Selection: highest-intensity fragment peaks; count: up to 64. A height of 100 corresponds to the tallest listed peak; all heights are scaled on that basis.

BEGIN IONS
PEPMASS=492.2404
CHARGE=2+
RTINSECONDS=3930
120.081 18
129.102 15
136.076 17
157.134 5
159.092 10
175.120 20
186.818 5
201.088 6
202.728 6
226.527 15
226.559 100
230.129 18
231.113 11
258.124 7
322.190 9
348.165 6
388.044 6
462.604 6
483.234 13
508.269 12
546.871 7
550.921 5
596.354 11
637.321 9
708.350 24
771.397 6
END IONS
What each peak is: y1+ = 175.12, y2+ = 322.19, y3+ = 508.27, y5+ = 708.35, b2-H2O+ = 258.12, precursor-H2O++ = 483.23, imm. F = 120.08, imm. W = 159.09
Best candidate: QFAEWFR
Reliability: almost certain
Could also be: -
Mods: none | Precursor mass error: +0.1 ppm | Backbone bonds with an ion: 4 of 6 | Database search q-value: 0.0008 | Order not fixed by the main ion series: Q1-F2, A3-E4

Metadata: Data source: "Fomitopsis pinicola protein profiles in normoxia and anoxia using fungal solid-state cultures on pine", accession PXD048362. The sample analysed here came from Fomitopsis pinicola. Enzymatic digestion was performed using trypsin. Spectrometer: Orbitrap Exploris 480.